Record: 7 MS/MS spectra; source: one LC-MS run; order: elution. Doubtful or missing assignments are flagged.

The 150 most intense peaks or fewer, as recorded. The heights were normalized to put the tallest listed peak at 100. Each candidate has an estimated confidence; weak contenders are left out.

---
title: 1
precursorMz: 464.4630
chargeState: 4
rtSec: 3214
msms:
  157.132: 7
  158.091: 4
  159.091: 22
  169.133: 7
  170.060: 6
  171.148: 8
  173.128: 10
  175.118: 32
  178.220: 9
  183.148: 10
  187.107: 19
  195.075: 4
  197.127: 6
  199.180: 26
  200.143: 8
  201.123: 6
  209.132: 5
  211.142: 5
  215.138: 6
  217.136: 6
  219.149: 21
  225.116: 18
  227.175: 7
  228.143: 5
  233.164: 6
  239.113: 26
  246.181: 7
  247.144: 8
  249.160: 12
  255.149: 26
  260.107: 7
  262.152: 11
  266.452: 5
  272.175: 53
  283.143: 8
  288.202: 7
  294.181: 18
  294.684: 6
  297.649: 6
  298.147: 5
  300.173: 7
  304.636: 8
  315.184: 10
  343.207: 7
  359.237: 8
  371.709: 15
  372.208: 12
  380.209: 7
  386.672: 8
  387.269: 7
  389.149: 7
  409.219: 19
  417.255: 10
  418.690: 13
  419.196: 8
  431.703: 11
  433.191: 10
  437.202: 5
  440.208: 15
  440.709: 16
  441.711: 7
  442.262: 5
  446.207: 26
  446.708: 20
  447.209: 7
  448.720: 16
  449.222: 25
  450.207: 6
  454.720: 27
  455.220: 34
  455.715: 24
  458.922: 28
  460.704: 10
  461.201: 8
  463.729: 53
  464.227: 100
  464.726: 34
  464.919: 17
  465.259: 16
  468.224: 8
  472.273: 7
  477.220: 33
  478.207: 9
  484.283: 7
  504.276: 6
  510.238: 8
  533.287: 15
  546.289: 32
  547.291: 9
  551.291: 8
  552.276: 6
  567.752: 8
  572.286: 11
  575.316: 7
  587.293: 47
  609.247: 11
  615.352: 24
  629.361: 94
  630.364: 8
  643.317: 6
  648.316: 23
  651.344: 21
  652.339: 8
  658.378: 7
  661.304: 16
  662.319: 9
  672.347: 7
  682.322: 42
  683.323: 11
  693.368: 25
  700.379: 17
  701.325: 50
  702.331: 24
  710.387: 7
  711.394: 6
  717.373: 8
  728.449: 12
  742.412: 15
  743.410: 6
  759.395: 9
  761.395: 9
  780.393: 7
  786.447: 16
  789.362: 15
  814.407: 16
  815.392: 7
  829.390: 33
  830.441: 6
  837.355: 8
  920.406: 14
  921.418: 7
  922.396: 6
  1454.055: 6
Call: QQTHMLD(-h2o)VMQDHFSR
P(correct): 60%
Alternative assignments: QQT(-h2o)HMLDVMQDHFSR 15%
Same sequence; the site is what is uncertain.
Ions assigned under the best match:
ion	m/z
y1	175.12
y2	262.15
y3	409.22
y5	661.30
y6	789.36
y7	920.41
y7^2	460.70
y8^2	510.24
b7^2	418.69
b8^2	468.22
y1-NH3	158.09
y6-NH3^2	386.67
b2-H2O	239.11
b4-H2O	477.22
b4-NH3	478.21
b5-NH3	609.25
b5-H2O^2	304.64

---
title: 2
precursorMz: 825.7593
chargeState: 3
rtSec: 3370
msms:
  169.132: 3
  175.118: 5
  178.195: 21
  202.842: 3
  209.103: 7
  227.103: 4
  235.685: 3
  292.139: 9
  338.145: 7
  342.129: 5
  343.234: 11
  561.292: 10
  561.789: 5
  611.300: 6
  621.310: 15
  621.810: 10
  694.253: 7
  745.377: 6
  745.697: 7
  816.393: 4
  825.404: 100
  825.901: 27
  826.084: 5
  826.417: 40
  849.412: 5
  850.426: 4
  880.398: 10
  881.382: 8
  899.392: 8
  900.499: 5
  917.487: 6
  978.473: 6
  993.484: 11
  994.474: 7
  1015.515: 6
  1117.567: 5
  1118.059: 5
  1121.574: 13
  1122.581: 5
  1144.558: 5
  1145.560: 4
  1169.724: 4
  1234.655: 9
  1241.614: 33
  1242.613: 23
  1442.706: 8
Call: IKPH(cam)LMSQELPEDWDKQPVK
P(correct): 20%
Alternative assignments: IK(cam)PHLMSQELPEDWDKQPVK 10%
Same sequence; the site is what is uncertain.
Ions assigned under the best match:
ion	m/z
y3	343.23
y7	900.50
y8	1015.52
y9	1144.56
y10	1241.61
y10^2	621.31
b9	1121.57
b9^2	561.29
b10	1234.66
b16-NH3^2	994.47
PE internal	227.10
PH(cam) internal	292.14
PED internal	342.13
b9^2 iso1	561.79
y10^2 iso1	621.81
b9 iso1	1122.58
y9 iso1	1145.56
y10 iso1	1242.61

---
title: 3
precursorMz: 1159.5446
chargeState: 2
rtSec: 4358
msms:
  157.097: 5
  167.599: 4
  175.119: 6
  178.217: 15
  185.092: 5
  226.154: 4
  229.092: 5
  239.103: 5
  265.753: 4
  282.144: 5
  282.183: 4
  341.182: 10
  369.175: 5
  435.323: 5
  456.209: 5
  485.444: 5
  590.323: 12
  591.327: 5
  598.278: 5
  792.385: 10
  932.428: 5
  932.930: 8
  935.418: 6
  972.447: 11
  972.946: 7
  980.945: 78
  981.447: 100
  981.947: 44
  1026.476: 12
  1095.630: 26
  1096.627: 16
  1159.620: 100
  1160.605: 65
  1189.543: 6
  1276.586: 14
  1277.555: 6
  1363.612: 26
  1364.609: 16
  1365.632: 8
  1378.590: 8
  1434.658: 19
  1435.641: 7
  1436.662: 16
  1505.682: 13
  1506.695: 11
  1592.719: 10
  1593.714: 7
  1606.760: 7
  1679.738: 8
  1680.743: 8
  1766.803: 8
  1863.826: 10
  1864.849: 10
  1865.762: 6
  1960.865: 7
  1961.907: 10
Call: RLSPPSSSAASSYSFSDLNSTR isolated at M+1
P(correct): 90%
Ions assigned:
ion	m/z
y1	175.12
y5	590.32
y7	792.39
y9	1026.48
y10	1189.54
y11	1276.59
y12	1363.61
y13	1434.66
y14	1505.68
y15	1592.72
y16	1679.74
y17	1766.80
y18	1863.83
y18^2	932.43
y19	1960.87
y19^2	980.95
y19-NH3^2	972.45
SP-CO internal	157.10
SP internal	185.09
SPP internal	282.14
SPPS internal	369.18
PPSSS internal	456.21
y5 iso1	591.33
y18^2 iso1	932.93
y19-NH3^2 iso1	972.95
y19^2 iso1	981.45
y19^2 iso2	981.95
y12 iso1	1364.61
y14 iso1	1506.70
y15 iso1	1593.71
y16 iso1	1680.74

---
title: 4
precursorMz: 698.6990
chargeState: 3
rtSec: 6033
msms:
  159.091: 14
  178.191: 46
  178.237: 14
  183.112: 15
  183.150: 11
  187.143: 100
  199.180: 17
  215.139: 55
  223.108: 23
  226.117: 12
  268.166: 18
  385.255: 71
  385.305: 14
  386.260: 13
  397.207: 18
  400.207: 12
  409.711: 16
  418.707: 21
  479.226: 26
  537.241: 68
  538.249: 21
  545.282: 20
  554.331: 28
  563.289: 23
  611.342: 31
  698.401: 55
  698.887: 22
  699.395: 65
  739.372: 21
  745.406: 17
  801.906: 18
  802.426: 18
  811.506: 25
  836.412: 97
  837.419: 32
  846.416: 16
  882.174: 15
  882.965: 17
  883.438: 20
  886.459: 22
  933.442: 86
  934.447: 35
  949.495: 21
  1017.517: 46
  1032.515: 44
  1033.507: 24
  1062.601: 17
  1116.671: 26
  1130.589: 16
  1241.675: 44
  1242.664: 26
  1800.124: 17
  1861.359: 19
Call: HGDVGAPIADVILPGAAYTEK
P(correct): 90%
Ions assigned:
ion	m/z
y7	739.37
y8	836.41
y8^2	418.71
y9	949.50
y10	1062.60
b6	537.24
b9^2	409.71
b10	933.44
b11	1032.52
GAP internal	226.12
LPG internal	268.17
PIAD internal	397.21
b6 iso1	538.25
y8 iso1	837.42
b10 iso1	934.45

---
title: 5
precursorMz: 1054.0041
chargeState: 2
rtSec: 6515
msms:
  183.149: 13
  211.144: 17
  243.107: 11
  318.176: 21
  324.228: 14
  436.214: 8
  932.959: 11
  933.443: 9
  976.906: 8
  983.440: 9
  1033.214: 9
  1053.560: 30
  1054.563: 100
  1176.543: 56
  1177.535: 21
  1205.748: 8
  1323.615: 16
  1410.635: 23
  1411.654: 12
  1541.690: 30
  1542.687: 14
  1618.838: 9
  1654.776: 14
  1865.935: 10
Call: NGAPIIMSFPHFYQADE(me)R
P(correct): 30%
Alternative assignments: NGAPIIMSFPHFYQADER(me) 10%
Same sequence; the site is what is uncertain.
Ions assigned under the best match:
ion	m/z
y2	318.18
y9	1176.54
y10	1323.62
y11	1410.64
y12	1541.69
y13	1654.78
y15^2	932.96
b3	243.11
b5-NH3	436.21
PI-CO internal	183.15
PI internal	211.14
PII internal	324.23
y12 iso1	1542.69

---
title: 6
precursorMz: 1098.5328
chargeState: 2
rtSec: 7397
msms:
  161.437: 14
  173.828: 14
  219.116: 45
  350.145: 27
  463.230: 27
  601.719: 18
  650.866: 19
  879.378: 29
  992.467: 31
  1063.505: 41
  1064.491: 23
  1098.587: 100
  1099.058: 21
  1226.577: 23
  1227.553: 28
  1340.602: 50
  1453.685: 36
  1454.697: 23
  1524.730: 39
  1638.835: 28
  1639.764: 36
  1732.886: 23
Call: M(ox)VPTINAINYALGNE(me)MVC(cam)R
P(correct): 25%
Alternative assignments: M(ox)VPTINAINYALGNEMVC(cam)R(me) 10%
Same sequence; the site is what is uncertain.
Ions assigned under the best match:
ion	m/z
y7	879.38
y8	992.47
y9	1063.51
y10	1226.58
y11	1340.60
y12	1453.69
y13	1524.73
a2	219.12
y12 iso1	1454.70

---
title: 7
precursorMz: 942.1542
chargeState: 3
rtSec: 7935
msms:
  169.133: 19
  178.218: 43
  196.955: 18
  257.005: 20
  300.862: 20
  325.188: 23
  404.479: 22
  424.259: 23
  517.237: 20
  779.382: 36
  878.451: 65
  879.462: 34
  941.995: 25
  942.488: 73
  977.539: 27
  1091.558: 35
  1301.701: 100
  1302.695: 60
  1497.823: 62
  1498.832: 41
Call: LSDALAVEDDQVAPVPLNVVE(me)TSSSVR
P(correct): 25%
Alternative assignments: LSDALAVEDDQVAPVPLNVVETSSSVR(me) 10%
Same sequence; the site is what is uncertain.
Ions assigned under the best match:
ion	m/z
y7	779.38
y8	878.45
y9	977.54
y10	1091.56
y12	1301.70
y14	1497.82
PLN internal	325.19
y8 iso1	879.46
y12 iso1	1302.70
y14 iso1	1498.83

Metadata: The sample was obtained from Homo sapiens. The sample: material: retinal pigment epithelium, organelle-enriched fraction; clinical group: early AMD (Minnesota Grading System stage 2). Cleaved with trypsin. Instrument | Orbitrap Fusion Lumos.